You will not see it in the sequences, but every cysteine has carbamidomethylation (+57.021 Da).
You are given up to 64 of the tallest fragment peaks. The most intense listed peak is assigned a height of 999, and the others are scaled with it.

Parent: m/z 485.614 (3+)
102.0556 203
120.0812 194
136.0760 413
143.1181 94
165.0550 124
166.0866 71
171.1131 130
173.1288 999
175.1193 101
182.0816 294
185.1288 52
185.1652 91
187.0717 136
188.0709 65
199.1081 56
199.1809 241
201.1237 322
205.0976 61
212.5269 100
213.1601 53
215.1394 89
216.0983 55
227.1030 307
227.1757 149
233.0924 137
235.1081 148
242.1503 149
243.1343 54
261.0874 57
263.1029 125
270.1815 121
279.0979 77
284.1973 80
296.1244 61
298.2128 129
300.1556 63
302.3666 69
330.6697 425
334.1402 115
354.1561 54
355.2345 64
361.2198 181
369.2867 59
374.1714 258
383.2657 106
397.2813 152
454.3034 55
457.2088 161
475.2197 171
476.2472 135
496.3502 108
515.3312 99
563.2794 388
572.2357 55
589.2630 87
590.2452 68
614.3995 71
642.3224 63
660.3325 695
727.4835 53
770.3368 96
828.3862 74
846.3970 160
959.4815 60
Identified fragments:
175.1193 y1+
361.2198 y3+
476.2472 y4+
563.2794 y5+
660.3325 y6+
330.6697 y6++
846.3970 y8+
959.4815 y9+
227.1757 b2+
298.2128 b3+
397.2813 b4+
496.3502 b5+
642.3224 y6-H2O+
828.3862 y8-H2O+
199.1809 a2+
369.2867 a4+
270.1815 int AVV
284.1973 int LAV
300.1556 int LGE
383.2657 int LAVV
102.0556 E immonium
Match: LLAVVLGEPSDSVR [99%]
Theoretical neutral mass: 1453.8140 Da | Share of listed intensity explained: 38% | Stretches of unproven order: G7-E8, S12-V13

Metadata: This one is from Legionella pneumophila. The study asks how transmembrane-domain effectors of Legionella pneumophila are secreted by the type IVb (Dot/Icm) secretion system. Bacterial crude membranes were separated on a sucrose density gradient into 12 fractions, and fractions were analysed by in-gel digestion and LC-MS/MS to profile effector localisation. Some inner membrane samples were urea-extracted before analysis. Digest: trypsin. Mass spectrometer Q Exactive, fragmentation HCD.